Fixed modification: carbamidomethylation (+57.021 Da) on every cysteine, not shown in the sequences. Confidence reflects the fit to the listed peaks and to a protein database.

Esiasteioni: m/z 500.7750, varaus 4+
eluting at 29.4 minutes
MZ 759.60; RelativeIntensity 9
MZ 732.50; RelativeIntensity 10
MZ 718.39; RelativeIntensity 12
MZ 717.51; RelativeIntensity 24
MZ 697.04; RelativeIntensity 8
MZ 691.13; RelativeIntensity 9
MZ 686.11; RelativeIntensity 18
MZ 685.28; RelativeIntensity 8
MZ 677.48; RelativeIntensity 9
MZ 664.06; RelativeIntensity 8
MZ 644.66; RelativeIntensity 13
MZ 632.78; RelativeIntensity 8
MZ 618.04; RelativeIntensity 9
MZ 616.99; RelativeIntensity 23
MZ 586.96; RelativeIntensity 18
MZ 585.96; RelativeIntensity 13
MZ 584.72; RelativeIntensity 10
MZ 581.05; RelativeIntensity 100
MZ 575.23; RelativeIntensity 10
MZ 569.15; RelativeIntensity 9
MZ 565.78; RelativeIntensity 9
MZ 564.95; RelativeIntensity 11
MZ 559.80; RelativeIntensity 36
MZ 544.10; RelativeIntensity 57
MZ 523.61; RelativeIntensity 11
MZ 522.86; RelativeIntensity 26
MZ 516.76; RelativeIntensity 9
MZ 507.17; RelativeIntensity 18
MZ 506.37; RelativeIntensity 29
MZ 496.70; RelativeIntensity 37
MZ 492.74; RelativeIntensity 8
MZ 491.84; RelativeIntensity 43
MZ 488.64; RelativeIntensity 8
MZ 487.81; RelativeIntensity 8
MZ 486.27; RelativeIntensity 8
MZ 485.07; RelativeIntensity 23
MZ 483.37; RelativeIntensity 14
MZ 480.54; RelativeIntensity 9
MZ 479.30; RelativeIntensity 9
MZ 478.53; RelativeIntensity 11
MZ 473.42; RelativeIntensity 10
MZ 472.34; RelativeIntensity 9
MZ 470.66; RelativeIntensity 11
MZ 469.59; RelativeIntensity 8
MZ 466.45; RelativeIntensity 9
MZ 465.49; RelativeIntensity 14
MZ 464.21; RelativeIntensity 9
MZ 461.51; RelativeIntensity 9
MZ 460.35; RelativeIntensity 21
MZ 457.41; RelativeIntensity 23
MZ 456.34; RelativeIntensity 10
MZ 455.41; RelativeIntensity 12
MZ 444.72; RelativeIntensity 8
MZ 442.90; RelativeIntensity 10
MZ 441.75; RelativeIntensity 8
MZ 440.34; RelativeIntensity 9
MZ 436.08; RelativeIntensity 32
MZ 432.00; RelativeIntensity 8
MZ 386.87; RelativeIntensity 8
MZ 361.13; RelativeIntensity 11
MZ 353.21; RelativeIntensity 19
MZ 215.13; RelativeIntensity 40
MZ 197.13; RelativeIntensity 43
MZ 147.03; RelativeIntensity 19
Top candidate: EIQIM[Oxidation]HHLAGHGSIVTIK
Match confidence: very high, 98%
Runners-up: -
Modifications: oxidation on M5; Precursor error: +1.8 ppm; Share of listed intensity explained: 30%; Residues whose order the peaks leave open: E1-Q3, I4-M5, H7-L8, A9-H11, G12-I14, T16-I17
Fragment matches:
MZ 759.60; RelativeIntensity 9; id n/a
MZ 732.50; RelativeIntensity 10; id n/a
MZ 718.39; RelativeIntensity 12; id y7 iso1
MZ 717.51; RelativeIntensity 24; id y7
MZ 697.04; RelativeIntensity 8; id n/a
MZ 691.13; RelativeIntensity 9; id n/a
MZ 686.11; RelativeIntensity 18; id n/a
MZ 685.28; RelativeIntensity 8; id y13²⁺
MZ 677.48; RelativeIntensity 9; id n/a
MZ 664.06; RelativeIntensity 8; id n/a
MZ 644.66; RelativeIntensity 13; id n/a
MZ 632.78; RelativeIntensity 8; id n/a
MZ 618.04; RelativeIntensity 9; id n/a
MZ 616.99; RelativeIntensity 23; id y12²⁺
MZ 586.96; RelativeIntensity 18; id n/a
MZ 585.96; RelativeIntensity 13; id n/a
MZ 584.72; RelativeIntensity 10; id n/a
MZ 581.05; RelativeIntensity 100; id n/a
MZ 575.23; RelativeIntensity 10; id n/a
MZ 569.15; RelativeIntensity 9; id n/a
MZ 565.78; RelativeIntensity 9; id n/a
MZ 564.95; RelativeIntensity 11; id n/a
MZ 559.80; RelativeIntensity 36; id n/a
MZ 544.10; RelativeIntensity 57; id y15³⁺
MZ 523.61; RelativeIntensity 11; id n/a
MZ 522.86; RelativeIntensity 26; id n/a
MZ 516.76; RelativeIntensity 9; id n/a
MZ 507.17; RelativeIntensity 18; id n/a
MZ 506.37; RelativeIntensity 29; id n/a
MZ 496.70; RelativeIntensity 37; id precursor-H2O⁴⁺
MZ 492.74; RelativeIntensity 8; id n/a
MZ 491.84; RelativeIntensity 43; id y10²⁺
MZ 488.64; RelativeIntensity 8; id n/a
MZ 487.81; RelativeIntensity 8; id n/a
MZ 486.27; RelativeIntensity 8; id n/a
MZ 485.07; RelativeIntensity 23; id n/a
MZ 483.37; RelativeIntensity 14; id n/a
MZ 480.54; RelativeIntensity 9; id n/a
MZ 479.30; RelativeIntensity 9; id n/a
MZ 478.53; RelativeIntensity 11; id n/a
MZ 473.42; RelativeIntensity 10; id n/a
MZ 472.34; RelativeIntensity 9; id n/a
MZ 470.66; RelativeIntensity 11; id n/a
MZ 469.59; RelativeIntensity 8; id n/a
MZ 466.45; RelativeIntensity 9; id n/a
MZ 465.49; RelativeIntensity 14; id n/a
MZ 464.21; RelativeIntensity 9; id n/a
MZ 461.51; RelativeIntensity 9; id y4 iso1
MZ 460.35; RelativeIntensity 21; id y4
MZ 457.41; RelativeIntensity 23; id n/a
MZ 456.34; RelativeIntensity 10; id n/a
MZ 455.41; RelativeIntensity 12; id n/a
MZ 444.72; RelativeIntensity 8; id n/a
MZ 442.90; RelativeIntensity 10; id n/a
MZ 441.75; RelativeIntensity 8; id n/a
MZ 440.34; RelativeIntensity 9; id n/a
MZ 436.08; RelativeIntensity 32; id n/a
MZ 432.00; RelativeIntensity 8; id n/a
MZ 386.87; RelativeIntensity 8; id n/a
MZ 361.13; RelativeIntensity 11; id y3
MZ 353.21; RelativeIntensity 19; id b3-H2O
MZ 215.13; RelativeIntensity 40; id a2
MZ 197.13; RelativeIntensity 43; id n/a
MZ 147.03; RelativeIntensity 19; id y1

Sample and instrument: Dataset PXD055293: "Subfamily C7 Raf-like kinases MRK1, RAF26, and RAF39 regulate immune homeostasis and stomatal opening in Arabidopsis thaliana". The sample originates from Arabidopsis thaliana. Anti-GFP microbead immunoprecipitation of tagged baits; SDS-PAGE fractionation, in-gel trypsin digestion after DTT reduction and chloroacetamide alkylation; Orbitrap Fusion data-dependent acquisition with parallel CID and HCD fragmentation. Sample conditions: extract: anti-GFP immunoprecipitation. Proteolytic enzyme: trypsin. Instrument for these spectra: Orbitrap Fusion. Low-resolution MS/MS; allow 0.5 m/z on fragment masses.